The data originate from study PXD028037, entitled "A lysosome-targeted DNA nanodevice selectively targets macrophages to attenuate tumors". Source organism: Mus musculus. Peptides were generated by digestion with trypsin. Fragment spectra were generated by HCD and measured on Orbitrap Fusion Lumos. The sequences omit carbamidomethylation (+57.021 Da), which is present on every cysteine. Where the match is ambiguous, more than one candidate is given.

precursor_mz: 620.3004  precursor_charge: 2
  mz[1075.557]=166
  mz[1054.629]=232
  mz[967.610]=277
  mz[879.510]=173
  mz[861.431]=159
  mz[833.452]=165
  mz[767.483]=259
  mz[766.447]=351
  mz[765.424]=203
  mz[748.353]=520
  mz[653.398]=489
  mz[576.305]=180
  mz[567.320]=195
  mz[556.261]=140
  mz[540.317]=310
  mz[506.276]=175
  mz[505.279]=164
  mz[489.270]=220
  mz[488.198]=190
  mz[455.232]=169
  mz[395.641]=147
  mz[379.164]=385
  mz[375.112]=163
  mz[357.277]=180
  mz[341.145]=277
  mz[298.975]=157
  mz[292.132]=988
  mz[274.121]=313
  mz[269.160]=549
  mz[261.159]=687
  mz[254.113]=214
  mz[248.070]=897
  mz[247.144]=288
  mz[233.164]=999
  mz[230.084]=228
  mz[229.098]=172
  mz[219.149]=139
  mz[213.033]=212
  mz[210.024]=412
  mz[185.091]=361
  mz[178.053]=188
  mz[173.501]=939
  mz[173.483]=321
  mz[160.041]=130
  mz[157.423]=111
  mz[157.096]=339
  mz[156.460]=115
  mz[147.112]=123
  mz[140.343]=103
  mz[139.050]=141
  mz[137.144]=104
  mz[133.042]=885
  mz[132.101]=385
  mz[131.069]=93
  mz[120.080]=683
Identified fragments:
y1: 132.10
y2: 292.13
y3: 379.16
b2: 261.16
b4: 489.27
b5: 576.31
b7: 748.35
b8: 861.43
y2-H2O: 274.12
a2: 233.16
internal DSDG: 375.11
imm(F): 120.08
imm(C(cam)): 133.04
Candidate: FLLDSDGLSCL
Match probability: 0.99
Mods: only the fixed ones
Chemical formula: C54H86N12O19S
Theoretical neutral mass: 1238.5853 Da
Share of listed intensity explained: 38%
Source protein: Large ribosomal subunit protein mL46 (Mrpl46, Q9EQI8)
Protein positions: 273-283
Protein's organism: Mus musculus
Precursor neutral mass: 1238.586 Da
Order taken from the database: F1-L2, L3-D4, D6-G7